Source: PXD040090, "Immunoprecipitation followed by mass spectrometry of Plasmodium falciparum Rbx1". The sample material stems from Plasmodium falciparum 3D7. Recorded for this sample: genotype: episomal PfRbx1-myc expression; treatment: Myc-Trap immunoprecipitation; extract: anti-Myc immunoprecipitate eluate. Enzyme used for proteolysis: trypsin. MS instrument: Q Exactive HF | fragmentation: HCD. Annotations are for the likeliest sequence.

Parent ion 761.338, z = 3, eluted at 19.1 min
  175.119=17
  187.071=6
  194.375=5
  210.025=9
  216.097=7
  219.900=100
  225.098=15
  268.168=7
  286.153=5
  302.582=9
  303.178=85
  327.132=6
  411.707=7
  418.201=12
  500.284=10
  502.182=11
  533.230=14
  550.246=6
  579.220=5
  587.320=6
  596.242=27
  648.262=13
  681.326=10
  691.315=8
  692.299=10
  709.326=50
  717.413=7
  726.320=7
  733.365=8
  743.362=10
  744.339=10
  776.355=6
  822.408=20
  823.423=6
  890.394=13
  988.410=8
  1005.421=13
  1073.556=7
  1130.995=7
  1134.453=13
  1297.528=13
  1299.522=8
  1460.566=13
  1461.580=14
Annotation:
mz,ion
175.119,y1 +R
303.178,y2 +Q
418.201,y3 +D
533.230,y4 +D
648.262,y5 +D
776.355,y6 +K
890.394,y7 +N
1005.421,y8 +D
1134.453,y9 +E
1297.528,y10 +Y
225.098,b2 +HS
596.242,b5 +QEN
709.326,b6 +I
822.408,b7 +I
411.707,b7 2+
286.153,y2-NH3
579.220,b5-NH3
691.315,b6-H2O
692.299,b6-NH3
681.326,a6
216.097,SQ internal
327.132,YY internal
Best match: HSQENIIYYEDNKDDDQR
Confidence: 99%
Could also be: none close
Modifications: none
Elemental formula: C95H140N28O38
Taxon: Plasmodium falciparum
Precursor neutral mass: 2280.992 Da
Stretches of unproven order: H1-S2, Q3-N5